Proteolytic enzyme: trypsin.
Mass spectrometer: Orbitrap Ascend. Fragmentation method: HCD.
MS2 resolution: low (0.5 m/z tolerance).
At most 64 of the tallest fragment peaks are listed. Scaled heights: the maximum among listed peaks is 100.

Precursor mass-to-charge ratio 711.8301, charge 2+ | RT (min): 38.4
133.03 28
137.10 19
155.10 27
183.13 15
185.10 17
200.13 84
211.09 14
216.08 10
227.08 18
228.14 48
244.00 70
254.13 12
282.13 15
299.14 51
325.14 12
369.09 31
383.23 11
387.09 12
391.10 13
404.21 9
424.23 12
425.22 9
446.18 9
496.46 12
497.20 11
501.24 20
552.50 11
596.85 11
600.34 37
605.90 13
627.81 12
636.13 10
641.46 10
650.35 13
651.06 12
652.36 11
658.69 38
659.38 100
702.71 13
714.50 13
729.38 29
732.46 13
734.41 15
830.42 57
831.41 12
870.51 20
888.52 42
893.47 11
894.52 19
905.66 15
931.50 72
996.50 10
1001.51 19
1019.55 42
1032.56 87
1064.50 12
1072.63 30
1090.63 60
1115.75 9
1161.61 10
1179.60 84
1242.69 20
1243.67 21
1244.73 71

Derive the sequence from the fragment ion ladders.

Charge 2+ and m/z 711.8301 put the neutral mass of the precursor at 1421.646 Da.

The y ions, taken from the C-terminus, build up from water plus a proton (19.018):
y(n) 185.10: +166.08 = residues not identified by this step
y(n) 387.09: +201.99 = perhaps A + M, or D + S, or T + T (order unknown)
y(n) 501.24: +114.15 = N
y(n) 600.34: +99.10 = V
y(n) 729.38: +129.04 = E
y(n) 830.42: +101.04 = T
y(n) 931.50: +101.08 = T
y(n) 1032.56: +101.06 = T
y(n) 1179.60: +147.04 = F
The whole peptide (MH+) lies 243.05 above the last y ion, matching perhaps D + K/Q, or E + N, or G + W, or R + S (order unknown)

b ladder, starting at 1.007 for a proton, read from the N-terminus:
b2 244.00: +242.99 = perhaps D + K/Q, or E + N, or G + W, or R + S (order unknown)
b3 391.10: +147.10 = F

Result: [gap 242.99]FTTTEVN[gap 201.99][gap 166.08], incomplete where a mass is shown.

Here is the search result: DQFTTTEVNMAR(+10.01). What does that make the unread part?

DQ accounts for the 242.99 gap (calc. 243.086).
MA accounts for the 201.99 gap (calc. 202.078).
R(+10.01) accounts for the 166.08 gap (calc. 166.109).
Whole peptide: calculated 1421.648 Da, measured 1421.646.

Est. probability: 99%
Assigned peaks: y1 (185.10), a2 (216.08), b2-NH3 (227.08), b2 (244.00), y3 (387.09), b3 (391.10), y4 (501.24), y5 (600.34), precursor-H2O(2+) (702.71), y6 (729.38), y7 (830.42), y7 13C (831.41), y8 (931.50), y9 (1032.56), y10-H2O (1161.61), y10 (1179.60)